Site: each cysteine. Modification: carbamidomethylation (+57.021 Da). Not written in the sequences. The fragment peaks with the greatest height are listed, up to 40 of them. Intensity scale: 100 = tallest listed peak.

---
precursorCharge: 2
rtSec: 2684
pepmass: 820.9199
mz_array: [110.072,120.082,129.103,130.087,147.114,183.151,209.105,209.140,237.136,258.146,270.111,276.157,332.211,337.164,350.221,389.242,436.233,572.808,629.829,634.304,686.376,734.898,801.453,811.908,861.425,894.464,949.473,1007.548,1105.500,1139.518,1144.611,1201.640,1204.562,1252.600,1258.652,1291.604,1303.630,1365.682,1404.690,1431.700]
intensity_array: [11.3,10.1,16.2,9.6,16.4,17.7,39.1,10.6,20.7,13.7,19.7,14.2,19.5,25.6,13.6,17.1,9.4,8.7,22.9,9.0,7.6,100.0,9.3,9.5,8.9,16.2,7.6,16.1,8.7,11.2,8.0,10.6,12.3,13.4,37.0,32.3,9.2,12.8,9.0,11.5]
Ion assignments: immonium H at 110.072; y1-H2O at 129.103; y1-NH3 at 130.087; y1 at 147.114; y2-H2O at 258.146; b3 at 270.111; y2 at 276.157; y3 at 389.242; y9^2 at 572.808; y11^2 at 629.829; b7 at 634.304; y12^2 at 686.376; y13^2 at 734.898; b9 at 861.425; y7 at 894.464; y8 at 1007.548; b11 at 1139.518; y9 at 1144.611; y10 at 1201.640; b12 at 1252.600; y11 at 1258.652; b13 at 1365.682
First choice: GDPIGGHINN[+0.9840]YLLEK
How sure: fairly confident
Alternatives: GDPIGGHIN[+0.9840]NYLLEK (doubtful)
These differ only in where the modification sits.
Calculated mass: 1639.8206 Da
Intensity explained: 59%
Source protein: Unconventional myosin-Id (MYO1D, O94832)
Taxon: Homo sapiens
Observed mass: 1639.825 Da
Order not shown by the fragments: G1-D2, N10-Y11

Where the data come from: Taxonomy: Homo sapiens. The protease used was trypsin. MS2 fragmentation method: HCD.